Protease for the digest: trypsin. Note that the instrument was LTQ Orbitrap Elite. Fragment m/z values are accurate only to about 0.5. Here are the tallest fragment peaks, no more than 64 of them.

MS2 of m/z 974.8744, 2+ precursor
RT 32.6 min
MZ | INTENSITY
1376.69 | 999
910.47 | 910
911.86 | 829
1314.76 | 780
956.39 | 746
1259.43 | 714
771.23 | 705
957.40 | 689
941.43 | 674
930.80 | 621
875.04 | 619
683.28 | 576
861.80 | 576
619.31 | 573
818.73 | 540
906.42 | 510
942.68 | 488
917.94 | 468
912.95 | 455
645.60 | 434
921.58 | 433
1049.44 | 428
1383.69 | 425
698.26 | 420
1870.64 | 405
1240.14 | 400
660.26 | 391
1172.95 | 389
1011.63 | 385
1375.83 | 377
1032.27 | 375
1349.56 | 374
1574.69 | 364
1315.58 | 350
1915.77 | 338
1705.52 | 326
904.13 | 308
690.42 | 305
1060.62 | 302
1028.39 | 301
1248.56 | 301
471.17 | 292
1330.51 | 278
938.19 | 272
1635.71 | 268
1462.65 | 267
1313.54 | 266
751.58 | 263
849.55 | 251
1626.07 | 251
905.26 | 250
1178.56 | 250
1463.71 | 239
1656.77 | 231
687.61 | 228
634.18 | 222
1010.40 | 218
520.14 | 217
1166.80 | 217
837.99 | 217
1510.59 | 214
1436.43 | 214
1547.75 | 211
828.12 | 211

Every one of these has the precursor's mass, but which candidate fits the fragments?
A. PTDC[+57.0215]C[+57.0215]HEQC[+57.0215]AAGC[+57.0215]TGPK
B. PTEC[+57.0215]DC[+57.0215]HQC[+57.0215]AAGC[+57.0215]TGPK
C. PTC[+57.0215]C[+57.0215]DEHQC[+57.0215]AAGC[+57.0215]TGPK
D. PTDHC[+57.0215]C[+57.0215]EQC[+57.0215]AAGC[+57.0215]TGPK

Candidate A: PTDC[+57.0215]C[+57.0215]HEQC[+57.0215]AAGC[+57.0215]TGPK.

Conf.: 0.99
What each peak is: y6 at 619.31, y7 at 690.42, y9 at 921.58, y10 at 1049.44, y11 at 1178.56, y12 at 1315.58, y14 at 1635.71, b5 at 634.18, b6 at 771.23, b8 at 1028.39, b10 at 1259.43, b11 at 1330.51, b15 at 1705.52, b8-18 at 1010.40, b11-17 at 1313.54